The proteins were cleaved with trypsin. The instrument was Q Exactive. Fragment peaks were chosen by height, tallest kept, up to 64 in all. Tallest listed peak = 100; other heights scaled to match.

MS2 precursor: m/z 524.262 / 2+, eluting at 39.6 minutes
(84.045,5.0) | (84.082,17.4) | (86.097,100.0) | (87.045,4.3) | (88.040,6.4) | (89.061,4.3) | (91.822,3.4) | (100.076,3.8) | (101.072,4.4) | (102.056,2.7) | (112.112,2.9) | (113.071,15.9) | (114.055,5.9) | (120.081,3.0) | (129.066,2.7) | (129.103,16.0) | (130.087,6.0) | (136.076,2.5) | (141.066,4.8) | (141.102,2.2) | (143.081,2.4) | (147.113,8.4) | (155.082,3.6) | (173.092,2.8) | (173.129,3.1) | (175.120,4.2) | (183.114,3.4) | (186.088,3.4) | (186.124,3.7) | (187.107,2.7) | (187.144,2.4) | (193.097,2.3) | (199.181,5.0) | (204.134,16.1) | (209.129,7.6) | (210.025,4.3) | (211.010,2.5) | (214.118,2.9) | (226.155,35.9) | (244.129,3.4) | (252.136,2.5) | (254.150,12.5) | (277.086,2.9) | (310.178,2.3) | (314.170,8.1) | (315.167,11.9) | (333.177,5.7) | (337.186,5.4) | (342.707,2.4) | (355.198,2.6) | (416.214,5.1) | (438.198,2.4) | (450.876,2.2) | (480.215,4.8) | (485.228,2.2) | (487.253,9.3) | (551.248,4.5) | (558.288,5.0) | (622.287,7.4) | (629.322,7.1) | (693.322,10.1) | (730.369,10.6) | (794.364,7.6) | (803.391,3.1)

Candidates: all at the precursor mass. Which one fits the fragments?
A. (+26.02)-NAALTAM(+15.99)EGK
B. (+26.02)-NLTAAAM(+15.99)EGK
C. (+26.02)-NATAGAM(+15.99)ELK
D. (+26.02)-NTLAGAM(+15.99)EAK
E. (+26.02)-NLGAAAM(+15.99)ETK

Selected: B, (+26.02)-NLTAAAM(+15.99)EGK.

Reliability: fairly high
Fragment annotation: 147.113 [y(1) +K] | 204.134 [y(2) +G] | 333.177 [y(3) +E] | 480.215 [y(4) +M(+15.99)] | 551.248 [y(5) +A] | 622.287 [y(6) +A] | 693.322 [y(7) +A] | 794.364 [y(8) +T] | 141.066 [b(1) +(+26.02)-N] | 254.150 [b(2) +L] | 355.198 [b(3) +T] | 129.103 [y(1)-H2O] | 130.087 [y(1)-NH3] | 186.124 [y(2)-H2O] | 187.107 [y(2)-NH3] | 315.167 [y(3)-H2O] | 416.214 [y(4)-CH4SO] | 487.253 [y(5)-CH4SO] | 558.288 [y(6)-CH4SO] | 629.322 [y(7)-CH4SO] | 730.369 [y(8)-CH4SO] | 337.186 [b(3)-H2O] | 113.071 [a(1)] | 226.155 [a(2)] | 143.081 [AA internal] | 155.082 [TA-H2O internal] | 173.092 [TA internal] | 214.118 [AAA internal] | 244.129 [TAA internal] | 277.086 [M(+15.99)E internal] | 84.045 [Imm-E-H2O] | 84.082 [Imm-K-NH3] | 86.097 [Imm-L/I] | 102.056 [Imm-E]